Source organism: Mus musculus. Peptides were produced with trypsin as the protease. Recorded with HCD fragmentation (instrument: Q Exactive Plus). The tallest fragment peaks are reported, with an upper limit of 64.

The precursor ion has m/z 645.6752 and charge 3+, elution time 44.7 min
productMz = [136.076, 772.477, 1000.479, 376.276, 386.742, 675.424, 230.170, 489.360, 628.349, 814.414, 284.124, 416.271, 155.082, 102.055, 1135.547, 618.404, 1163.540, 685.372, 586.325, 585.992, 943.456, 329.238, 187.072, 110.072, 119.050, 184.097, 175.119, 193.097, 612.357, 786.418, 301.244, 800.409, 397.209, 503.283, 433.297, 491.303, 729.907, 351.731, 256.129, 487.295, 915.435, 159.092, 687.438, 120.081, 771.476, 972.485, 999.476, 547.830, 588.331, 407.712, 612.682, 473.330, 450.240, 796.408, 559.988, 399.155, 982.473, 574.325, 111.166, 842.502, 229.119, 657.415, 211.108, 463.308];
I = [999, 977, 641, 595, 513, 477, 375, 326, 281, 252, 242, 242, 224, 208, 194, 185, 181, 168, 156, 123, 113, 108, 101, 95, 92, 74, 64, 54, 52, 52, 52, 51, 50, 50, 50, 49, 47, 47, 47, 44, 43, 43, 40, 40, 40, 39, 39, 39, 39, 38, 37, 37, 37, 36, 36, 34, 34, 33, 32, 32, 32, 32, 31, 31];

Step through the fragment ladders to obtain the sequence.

Precursor neutral mass is 1934.004 Da (m/z 645.6752, charge state 3+).

The y ladder begins at 19.018 (water plus a proton) and is read from the C-terminus:
y1 376.276: +357.258 = K(+229.16)
y2 489.360: +113.084 = L/I
y3 618.404: +129.044 = E
y4 675.424: +57.020 = G
y5 772.477: +97.053 = P
Remainder from the last y ion to MH+: 1162.53 = an unread stretch

b series, read from the N-terminus, starting from a proton (1.007):
b1 329.238: +328.231 = V with the terminal +229.16
b2 416.271: +87.033 = S
b4 628.349: +212.078 = a gap that could be D + P
b5 685.372: +57.023 = G
b6 814.414: +129.042 = E
b7 943.456: +129.042 = E
b8 1000.479: +57.023 = G
b9 1163.540: +163.061 = Y

What the steps support is (+229.16)-VS{212.078}GEEGYPGELK(+229.16); they leave the rest open. L stands for leucine or isoleucine, which have the same mass.

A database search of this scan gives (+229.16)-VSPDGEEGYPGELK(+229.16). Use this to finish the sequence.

The gap of 212.078 is PD, calculated 212.080.
Whole peptide: calculated 1934.004 Da, measured 1934.004.

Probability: 99%
Matched peaks: 376.276 -> y1, 489.360 -> y2, 618.404 -> y3, 675.424 -> y4, 772.477 -> y5, 386.742 -> y5++, 329.238 -> b1, 416.271 -> b2, 628.349 -> b4, 685.372 -> b5, 814.414 -> b6, 943.456 -> b7, 1000.479 -> b8, 1163.540 -> b9, 657.415 -> y4-H2O, 796.408 -> b6-H2O, 982.473 -> b8-H2O, 301.244 -> a1, 786.418 -> a6, 972.485 -> a8, 1135.547 -> a9, 155.082 -> internal PG, 187.072 -> internal GE, 284.124 -> internal PGE, 397.209 -> internal PGEL, 102.055 -> imm. E, 136.076 -> imm. Y, 230.170 -> whole tag